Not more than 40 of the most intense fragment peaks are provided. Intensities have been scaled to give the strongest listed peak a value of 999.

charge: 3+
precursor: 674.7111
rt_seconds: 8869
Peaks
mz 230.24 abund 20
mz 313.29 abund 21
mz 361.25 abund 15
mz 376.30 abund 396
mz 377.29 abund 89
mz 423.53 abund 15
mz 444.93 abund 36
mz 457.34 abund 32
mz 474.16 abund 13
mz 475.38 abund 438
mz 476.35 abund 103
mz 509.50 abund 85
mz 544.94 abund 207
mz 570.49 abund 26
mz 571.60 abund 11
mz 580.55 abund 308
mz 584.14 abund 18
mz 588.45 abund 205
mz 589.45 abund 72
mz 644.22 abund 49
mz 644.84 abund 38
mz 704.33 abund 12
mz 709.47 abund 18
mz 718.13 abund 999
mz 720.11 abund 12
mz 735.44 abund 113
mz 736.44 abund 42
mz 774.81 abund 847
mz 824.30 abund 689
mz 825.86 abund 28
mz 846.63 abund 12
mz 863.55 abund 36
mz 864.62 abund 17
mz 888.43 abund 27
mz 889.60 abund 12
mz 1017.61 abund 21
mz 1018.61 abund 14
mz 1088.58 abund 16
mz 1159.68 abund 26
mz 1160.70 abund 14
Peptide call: [TMT6plex]-MPMEGLEAAQFLVK[TMT6plex]
Estimated confidence: firm
Chemical formula: C86[13C]8H154N18[15N]2O24S2 | Monoisotopic mass: 2021.1095 Da | Mass error: +1.0 ppm | Explained intensity: 74% | Bond coverage: 9 of 13 | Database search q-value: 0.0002 | Protein: Uncharacterized protein (PAPYR_5278, A0ABQ8UHR1)
Fragment annotation: b(1) = 361.25 | y(1) = 376.30 | y(1) isotope = 377.29 | b(6)^2+ = 444.93 | y(2)-H2O = 457.34 | y(2) = 475.38 | y(2) isotope = 476.35 | b(7)^2+ = 509.50 | b(8)^2+ = 544.94 | y(3)-H2O = 570.49 | y(3)-H2O isotope = 571.60 | b(9)^2+ = 580.55 | y(3) = 588.45 | y(4) = 735.44 | y(4) isotope = 736.44 | b(12)^2+ = 774.81 | b(13)^2+ = 824.30 | y(5) = 863.55 | y(5) isotope = 864.62 | b(6) = 888.43 | b(6) isotope = 889.60 | b(7) = 1017.61 | b(7) isotope = 1018.61 | b(8) = 1088.58 | b(9) = 1159.68 | b(9) isotope = 1160.70

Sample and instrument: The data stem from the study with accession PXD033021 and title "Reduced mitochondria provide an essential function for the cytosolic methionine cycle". Sample from Paratrimastix pyriformis. Recorded for this sample: material: cells; tmt channels: differential centrifugation subcellular fractions (LOPIT). The protease used was trypsin. Instrument used: Orbitrap Fusion. Fragmentation used: CID. The fragment scans are low resolution (about ±0.5 m/z).